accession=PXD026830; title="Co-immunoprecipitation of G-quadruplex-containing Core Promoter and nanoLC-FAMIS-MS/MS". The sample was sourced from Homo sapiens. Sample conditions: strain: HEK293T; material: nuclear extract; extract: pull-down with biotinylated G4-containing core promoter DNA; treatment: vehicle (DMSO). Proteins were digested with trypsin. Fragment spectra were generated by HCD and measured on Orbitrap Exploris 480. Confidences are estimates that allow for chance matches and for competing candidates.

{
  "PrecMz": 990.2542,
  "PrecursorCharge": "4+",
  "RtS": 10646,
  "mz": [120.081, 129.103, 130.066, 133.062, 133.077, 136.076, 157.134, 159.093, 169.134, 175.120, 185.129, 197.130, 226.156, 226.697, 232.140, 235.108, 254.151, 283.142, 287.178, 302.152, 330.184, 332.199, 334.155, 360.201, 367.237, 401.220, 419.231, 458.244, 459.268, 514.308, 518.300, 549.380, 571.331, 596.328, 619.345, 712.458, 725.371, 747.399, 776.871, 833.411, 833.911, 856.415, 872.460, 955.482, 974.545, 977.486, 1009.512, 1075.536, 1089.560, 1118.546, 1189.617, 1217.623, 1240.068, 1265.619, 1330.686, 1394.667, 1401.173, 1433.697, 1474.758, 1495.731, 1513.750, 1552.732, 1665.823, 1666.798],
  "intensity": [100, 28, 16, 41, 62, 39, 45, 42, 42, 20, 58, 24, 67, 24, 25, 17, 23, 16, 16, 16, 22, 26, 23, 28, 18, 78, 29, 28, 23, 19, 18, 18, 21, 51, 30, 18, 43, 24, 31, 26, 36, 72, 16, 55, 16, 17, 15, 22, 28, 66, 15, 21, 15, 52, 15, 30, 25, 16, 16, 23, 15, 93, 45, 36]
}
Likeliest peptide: ALFSIGFPVPKPILYC[Carbamidomethyl]SDTSVIGTEFYVMEHVQGR (prob. 99%)
Chemical formula: C183H277N43O51S2
Precursor mass error: +0.8 ppm
Bond coverage: 18 of 34
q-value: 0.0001
Precursor neutral mass: 3956.988 Da
Residues the ladder does not order: A1-L2, I5-V9, P10-K11, P12-V21, G23-T24
Marked peaks:
m/z 175.120: y1
m/z 232.140: y2
m/z 360.201: y3
m/z 459.268: y4
m/z 596.328: y5
m/z 725.371: y6
m/z 856.415: y7
m/z 955.482: y8
m/z 1118.546: y9
m/z 1265.619: y10
m/z 1394.667: y11
m/z 1552.732: y13
m/z 776.871: y13++
m/z 1665.823: y14
m/z 833.411: y14++
m/z 1401.173: y24++
m/z 1513.750: y26++
m/z 1009.512: y26+++
m/z 185.129: b2
m/z 332.199: b3
m/z 419.231: b4
m/z 401.220: b4-H2O
m/z 514.308: b5-H2O
m/z 571.331: b6-H2O
m/z 157.134: a2
m/z 169.134: PV-CO internal
m/z 197.130: PV internal
m/z 226.156: PK internal
m/z 235.108: FS internal
m/z 302.152: GFP internal
m/z 549.380: PKPIL internal
m/z 120.081: F immonium
m/z 136.076: Y immonium
m/z 833.911: y14++ isotope
Apparently also in the isolation window: WFIGTFTVNAELSASEQDNLQTTLER, 3+, precursor 990.83. Ions: b2 334.155, y4 518.300, y5 619.345, y6 747.399, y9 1089.560, y10 1217.623, y12 1433.697